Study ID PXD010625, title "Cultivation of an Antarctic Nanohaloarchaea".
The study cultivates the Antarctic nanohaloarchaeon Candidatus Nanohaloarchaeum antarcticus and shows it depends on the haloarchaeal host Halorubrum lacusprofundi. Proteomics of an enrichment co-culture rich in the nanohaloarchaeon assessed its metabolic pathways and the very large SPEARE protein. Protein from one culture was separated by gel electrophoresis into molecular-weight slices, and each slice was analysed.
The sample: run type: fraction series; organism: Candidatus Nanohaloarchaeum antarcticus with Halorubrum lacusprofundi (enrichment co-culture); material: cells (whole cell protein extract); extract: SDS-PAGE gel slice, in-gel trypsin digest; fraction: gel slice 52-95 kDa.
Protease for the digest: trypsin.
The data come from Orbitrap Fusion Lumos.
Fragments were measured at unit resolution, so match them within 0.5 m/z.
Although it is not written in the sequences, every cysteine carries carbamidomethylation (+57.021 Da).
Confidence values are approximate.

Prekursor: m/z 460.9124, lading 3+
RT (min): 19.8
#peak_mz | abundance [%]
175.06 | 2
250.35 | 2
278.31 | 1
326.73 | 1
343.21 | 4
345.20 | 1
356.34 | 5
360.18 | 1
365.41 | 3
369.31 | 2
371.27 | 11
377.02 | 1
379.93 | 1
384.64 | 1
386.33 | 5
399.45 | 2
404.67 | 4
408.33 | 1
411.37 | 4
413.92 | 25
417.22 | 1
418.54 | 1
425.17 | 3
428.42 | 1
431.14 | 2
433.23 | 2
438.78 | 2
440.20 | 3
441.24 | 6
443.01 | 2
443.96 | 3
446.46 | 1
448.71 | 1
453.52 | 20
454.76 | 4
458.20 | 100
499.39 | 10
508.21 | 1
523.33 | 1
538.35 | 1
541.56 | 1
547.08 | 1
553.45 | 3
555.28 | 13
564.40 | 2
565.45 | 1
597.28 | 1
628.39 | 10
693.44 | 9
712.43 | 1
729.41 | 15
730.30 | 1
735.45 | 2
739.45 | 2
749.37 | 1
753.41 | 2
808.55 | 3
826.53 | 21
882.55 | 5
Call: RADDPPTEKPVR
Assignment confidence: very high
Competing matches: none
Modifications: none | Molecular formula: C58H97N19O20 | Monoisotopic mass: 1379.7157 Da | Cleavages seen: 7 of 11 | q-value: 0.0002 | Neutral mass: 1379.715 Da | Order not fixed by the main ion series: R1-D3, P10-R12
Fragment matches: {"458.20": "b(4)", "413.92": "y(7)^2+", "826.53": "y(7)", "453.52": "y(8)-H2O^2+", "729.41": "y(6)", "555.28": "b(5)", "371.27": "y(3)", "628.39": "y(5)", "499.39": "y(4)", "441.24": "b(4)-NH3", "356.34": "y(6)-H2O^2+", "882.55": "b(8)", "343.21": "b(3)", "440.20": "b(4)-H2O", "808.55": "y(7)-H2O", "365.41": "y(6)^2+", "735.45": "b(7)-H2O", "250.35": "y(4)^2+", "730.30": "y(6) 13C"}